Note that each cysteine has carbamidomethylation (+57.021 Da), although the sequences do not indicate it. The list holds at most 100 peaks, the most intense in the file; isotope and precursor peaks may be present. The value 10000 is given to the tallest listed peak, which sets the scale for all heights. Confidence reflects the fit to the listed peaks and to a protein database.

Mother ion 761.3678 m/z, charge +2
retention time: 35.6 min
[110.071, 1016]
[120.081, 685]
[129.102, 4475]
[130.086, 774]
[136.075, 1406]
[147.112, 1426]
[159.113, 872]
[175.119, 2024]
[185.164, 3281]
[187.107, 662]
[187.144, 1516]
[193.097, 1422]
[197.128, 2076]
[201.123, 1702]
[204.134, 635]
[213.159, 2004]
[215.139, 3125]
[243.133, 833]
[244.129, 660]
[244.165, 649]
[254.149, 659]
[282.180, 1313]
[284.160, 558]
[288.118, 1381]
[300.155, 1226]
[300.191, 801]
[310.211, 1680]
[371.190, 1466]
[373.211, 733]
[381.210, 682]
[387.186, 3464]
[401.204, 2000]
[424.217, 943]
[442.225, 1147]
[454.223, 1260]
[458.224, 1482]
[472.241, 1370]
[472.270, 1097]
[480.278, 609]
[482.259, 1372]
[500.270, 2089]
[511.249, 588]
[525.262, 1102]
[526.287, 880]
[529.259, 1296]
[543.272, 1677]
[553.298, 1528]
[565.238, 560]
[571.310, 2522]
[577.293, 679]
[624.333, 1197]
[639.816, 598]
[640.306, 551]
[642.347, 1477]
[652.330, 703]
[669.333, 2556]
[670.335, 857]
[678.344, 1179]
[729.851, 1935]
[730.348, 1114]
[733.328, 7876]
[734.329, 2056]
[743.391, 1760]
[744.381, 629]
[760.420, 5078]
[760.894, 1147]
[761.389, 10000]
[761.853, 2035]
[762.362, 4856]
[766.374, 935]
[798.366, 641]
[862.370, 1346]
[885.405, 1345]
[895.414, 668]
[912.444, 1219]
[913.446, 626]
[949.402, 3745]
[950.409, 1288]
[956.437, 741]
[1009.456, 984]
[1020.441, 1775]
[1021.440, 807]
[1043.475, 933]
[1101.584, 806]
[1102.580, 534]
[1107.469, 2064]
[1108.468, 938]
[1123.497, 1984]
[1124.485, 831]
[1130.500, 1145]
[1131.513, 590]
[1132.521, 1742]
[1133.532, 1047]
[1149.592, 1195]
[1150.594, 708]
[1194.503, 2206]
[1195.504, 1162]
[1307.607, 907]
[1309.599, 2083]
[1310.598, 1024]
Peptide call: ITLSSASEPAGAM[+15.9949]DR
Confidence: 0.99
PTMs: oxidation on M13
Molecular formula: C61H104N18O25S
Theoretical neutral mass: 1520.7141 Da
Bond coverage: 9 of 14
Annotated peaks:
733.328  y7+
949.402  y9+
215.139  b2+
669.333  y7-CH4SO+
1194.503  y12+
197.128  b2-H2O+
1107.469  y11+
734.329  y7+ isotope
175.119  y1+
1020.441  y10+
310.211  b3-H2O+
187.144  a2+
642.347  b7-H2O+
288.118  int ASE
862.370  y8+
885.405  y9-CH4SO+
950.409  y9+ isotope
1195.504  y12+ isotope
1130.500  y12-CH4SO+
1108.468  y11+ isotope
1043.475  y11-CH4SO+
670.335  y7-CH4SO+ isotope
1021.440  y10+ isotope
956.437  y10-CH4SO+
1131.513  y12-CH4SO+ isotope
565.238  y5+

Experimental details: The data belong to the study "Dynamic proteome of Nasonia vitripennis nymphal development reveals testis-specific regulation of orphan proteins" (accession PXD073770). Species of origin: Nasonia vitripennis. The protein sample was treated with trypsin for digestion. The experiment used Q Exactive HF as its mass spectrometer.